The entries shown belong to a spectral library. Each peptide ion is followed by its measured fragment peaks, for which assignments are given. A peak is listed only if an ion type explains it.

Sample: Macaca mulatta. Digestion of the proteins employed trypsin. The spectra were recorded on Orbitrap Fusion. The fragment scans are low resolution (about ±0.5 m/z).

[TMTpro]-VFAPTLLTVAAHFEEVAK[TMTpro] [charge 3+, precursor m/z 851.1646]
m=404.2;h=204 "b1"
m=451.3;h=588 "y1"
m=522.3;h=670 "y2"
m=551.3;h=234 "b2"
m=582.3;h=266 "y7(2+)"
m=614.9;h=536 "b9-18(2+)"
m=621.4;h=539 "y3"
m=659.3;h=197 "b10(2+)"
m=750.3;h=629 "y4"
m=763.4;h=484 "b12(2+)"
m=837.4;h=269 "b13(2+)"
m=879.4;h=672 "y5"
m=880.5;h=202 "y5+i"
m=901.5;h=510 "b14(2+)"
m=965.6;h=324 "y15(2+)"
m=966.5;h=603 "b15(2+)"
m=1015.5;h=890 "b16(2+)"
m=1026.5;h=1000 "y6"
m=1046.6;h=197 "b7"
m=1051.6;h=589 "b17(2+)"
m=1074.6;h=333 "y17(2+)"
m=1163.6;h=554 "y7"
m=1234.6;h=291 "y8"
m=1317.7;h=240 "b10"
m=1388.8;h=409 "b11"
m=1389.9;h=199 "b11+i"
How sure: almost certain

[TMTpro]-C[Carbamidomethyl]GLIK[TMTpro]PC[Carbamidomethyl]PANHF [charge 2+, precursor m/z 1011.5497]
m=465.2;h=82 "b1"
m=585.3;h=261 "y5"
m=586.2;h=133 "y5+i"
m=635.3;h=187 "b3"
m=748.4;h=374 "b4"
m=749.5;h=119 "b4+i"
m=803.5;h=77 "b9(2+)"
m=825.3;h=75 "y7-17"
m=842.4;h=566 "y7"
m=843.3;h=309 "y7+i"
m=860.5;h=299 "b10(2+)"
m=929.5;h=580 "b11(2+)"
m=1180.7;h=1000 "b5"
m=1181.7;h=609 "b5+i"
m=1274.7;h=286 "y8"
m=1275.7;h=238 "y8+i"
m=1437.8;h=212 "b7"
m=1438.8;h=182 "b7+i"
m=1605.9;h=77 "b9"
m=1606.9;h=66 "b9+i"
m=1720.0;h=72 "b10"
m=1720.9;h=64 "b10+i"
How sure: almost certain

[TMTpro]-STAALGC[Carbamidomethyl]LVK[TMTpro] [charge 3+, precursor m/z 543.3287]
m=403.2;h=35 "b6(2+)"
m=412.3;h=24 "y4(2+)"
m=451.3;h=583 "y1"
m=452.2;h=102 "y1+i"
m=483.2;h=154 "b7(2+)"
m=530.8;h=69 "b8-18(2+)"
m=550.3;h=405 "y2"
m=589.3;h=1000 "b9(2+)"
m=663.4;h=31 "y3"
m=748.4;h=26 "b5"
m=965.5;h=27 "b7"
How sure: almost certain

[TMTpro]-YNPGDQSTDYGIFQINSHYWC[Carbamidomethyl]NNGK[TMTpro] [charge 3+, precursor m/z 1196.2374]
m=582.3;h=559 "b2"
m=851.3;h=833 "b5"
m=852.4;h=223 "b5+i"
m=896.4;h=390 "y5"
m=986.5;h=254 "y13(2+)"
m=1082.4;h=1000 "y6"
m=1083.4;h=273 "y6+i"
m=1153.1;h=640 "y16(2+)"
m=1171.5;h=322 "b18(2+)"
m=1245.6;h=853 "y7"
m=1253.0;h=289 "b19(2+)"
m=1282.5;h=636 "b9"
m=1304.4;h=255 "y19(2+)"
m=1368.6;h=261 "y20(2+)"
m=1469.5;h=216 "y9"
m=1483.0;h=326 "b22(2+)"
m=1503.6;h=602 "y23(2+)"
m=1583.6;h=380 "y10"
m=1584.7;h=311 "y10+i"
m=1615.8;h=374 "b12"
How sure: almost certain

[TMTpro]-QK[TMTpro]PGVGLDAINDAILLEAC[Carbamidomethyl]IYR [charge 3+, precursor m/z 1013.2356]
m=433.3;h=195 "b1"
m=559.8;h=174 "b5(2+)"
m=645.0;h=168 "b7(2+)"
m=682.3;h=321 "y5"
m=683.3;h=182 "y5+i"
m=702.4;h=1000 "b8(2+)"
m=737.9;h=409 "b9(2+)"
m=794.5;h=469 "b10(2+)"
m=811.4;h=365 "y6"
m=851.4;h=868 "b11(2+)"
m=865.6;h=180 "b2"
m=869.4;h=357 "y21(3+)"
m=908.9;h=639 "b12(2+)"
m=924.3;h=408 "y7"
m=944.5;h=482 "b13(2+)"
m=1001.1;h=301 "b14(2+)"
m=1037.5;h=545 "y8"
m=1057.6;h=409 "b15(2+)"
m=1114.6;h=176 "b16(2+)"
m=1150.5;h=209 "y9"
m=1178.8;h=202 "b17(2+)"
m=1221.7;h=389 "y10"
m=1222.7;h=240 "y10+i"
m=1303.3;h=154 "y21(2+)"
m=1336.7;h=154 "y11"
m=1450.8;h=499 "y12"
m=1451.8;h=268 "y12+i"
m=1634.8;h=180 "y14"
How sure: almost certain

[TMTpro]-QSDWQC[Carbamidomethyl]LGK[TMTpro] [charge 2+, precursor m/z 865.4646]
m=433.3;h=176 "b1 or y1-18"
m=451.3;h=144 "y1"
m=508.3;h=387 "y2"
m=520.3;h=66 "b2"
m=621.4;h=186 "y3"
m=635.3;h=1000 "b3"
m=781.4;h=375 "y4"
m=782.4;h=75 "y4+i"
m=793.3;h=51 "a4"
m=821.4;h=234 "b4"
m=856.5;h=152 "p-18(2+)"
m=891.4;h=31 "y5-18"
m=892.5;h=88 "y5-17"
m=909.5;h=173 "y5"
m=949.4;h=333 "b5"
m=950.4;h=67 "b5+i"
m=1095.5;h=879 "y6"
m=1096.6;h=258 "y6+i"
m=1109.5;h=209 "b6"
m=1110.5;h=57 "b6+i"
m=1194.5;h=52 "a7"
m=1210.6;h=106 "y7"
m=1222.5;h=377 "b7"
m=1223.6;h=123 "b7+i"
m=1279.6;h=185 "b8"
m=1297.6;h=433 "y8"
m=1298.6;h=134 "y8+i"
How sure: almost certain